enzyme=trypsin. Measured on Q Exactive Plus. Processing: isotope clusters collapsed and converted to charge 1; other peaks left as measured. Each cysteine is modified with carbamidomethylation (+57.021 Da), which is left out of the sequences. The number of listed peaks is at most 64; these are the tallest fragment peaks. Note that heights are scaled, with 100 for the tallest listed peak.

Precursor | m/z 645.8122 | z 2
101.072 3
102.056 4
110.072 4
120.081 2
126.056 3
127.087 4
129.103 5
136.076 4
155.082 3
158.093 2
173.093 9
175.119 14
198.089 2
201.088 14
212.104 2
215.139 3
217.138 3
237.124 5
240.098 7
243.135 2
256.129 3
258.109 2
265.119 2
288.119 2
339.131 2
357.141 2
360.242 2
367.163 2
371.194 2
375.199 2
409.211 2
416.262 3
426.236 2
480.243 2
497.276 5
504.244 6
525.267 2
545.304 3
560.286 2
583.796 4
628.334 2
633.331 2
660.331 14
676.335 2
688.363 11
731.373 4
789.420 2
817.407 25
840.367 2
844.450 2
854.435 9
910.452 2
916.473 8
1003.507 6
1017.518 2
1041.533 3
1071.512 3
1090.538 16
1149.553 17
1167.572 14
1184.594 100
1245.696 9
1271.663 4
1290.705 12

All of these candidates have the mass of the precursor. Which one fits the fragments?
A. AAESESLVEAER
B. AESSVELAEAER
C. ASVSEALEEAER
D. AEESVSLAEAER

Choose B, AESSVELAEAER. b and y ions matched to peaks: 3 for A, 11 for B, 5 for C and 6 for D.

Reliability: confident
Labelled peaks: 817.407 (y7); 1090.538 (y10); 175.119 (y1); 201.088 (b2); 688.363 (y6); 173.093 (a2); 916.473 (y8); 504.244 (y4); 1003.507 (y9); 102.056 (Imm-E); 288.119 (b3); 357.141 (b4-H2O); 158.093 (y1-NH3); 375.199 (y3); 409.211 (y7++)